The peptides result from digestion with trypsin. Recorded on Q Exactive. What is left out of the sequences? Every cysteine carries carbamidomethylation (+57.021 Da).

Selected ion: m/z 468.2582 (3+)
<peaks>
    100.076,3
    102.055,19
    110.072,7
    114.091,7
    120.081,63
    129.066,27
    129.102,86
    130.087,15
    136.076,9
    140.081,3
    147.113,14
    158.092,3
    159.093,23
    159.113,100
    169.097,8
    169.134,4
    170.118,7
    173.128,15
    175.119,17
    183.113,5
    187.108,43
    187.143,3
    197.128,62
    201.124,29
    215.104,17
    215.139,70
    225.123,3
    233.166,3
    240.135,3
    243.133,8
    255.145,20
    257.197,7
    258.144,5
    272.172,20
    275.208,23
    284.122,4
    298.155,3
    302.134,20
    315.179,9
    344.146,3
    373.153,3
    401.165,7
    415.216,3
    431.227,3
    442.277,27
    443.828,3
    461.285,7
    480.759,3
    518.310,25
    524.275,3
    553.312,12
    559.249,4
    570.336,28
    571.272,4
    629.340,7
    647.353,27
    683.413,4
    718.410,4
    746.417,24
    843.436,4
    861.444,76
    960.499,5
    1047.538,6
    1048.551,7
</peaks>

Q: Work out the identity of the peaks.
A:
- a(1)+, 102.055
- y(1)-H2O+, 129.102
- y(1)-NH3+, 130.087
- y(1)+, 147.113
- W immonium, 159.093
- a(2)+, 215.139
- b(2)-H2O+, 225.123
- b(2)+, 243.133
- y(2)-H2O+, 257.197
- y(2)+, 275.208
- int. SVD-H2O, 284.122
- int. SVD, 302.134
- y(5)-H2O++, 315.179
- int. DVE, 344.146
- int. DVEG, 401.165
- int. LSVD, 415.216
- y(7)++, 431.227
- y(3)+, 461.285
- y(8)++, 480.759
- y(4)+, 518.310
- y(9)++, 524.275
- y(5)-H2O+, 629.340
- y(5)+, 647.353
- y(6)+, 746.417
- y(7)-H2O+, 843.436
- y(7)+, 861.444
- y(8)+, 960.499
- y(9)+, 1047.538
- y(9)+ 13C, 1048.551

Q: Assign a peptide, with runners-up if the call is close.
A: EILSVDVEGWKK
Certainty: 0.99

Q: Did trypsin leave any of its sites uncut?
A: Missed after K11; count 1.

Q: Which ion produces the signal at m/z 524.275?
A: You are looking at y(9)++ at m/z 524.275, which corresponds to the last 9 residues (SVDVEGWKK), charge 2+.

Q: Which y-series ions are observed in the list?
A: y1, y2, y3, y4, y5, y6, y7, y8 and y9.

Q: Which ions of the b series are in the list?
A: b2.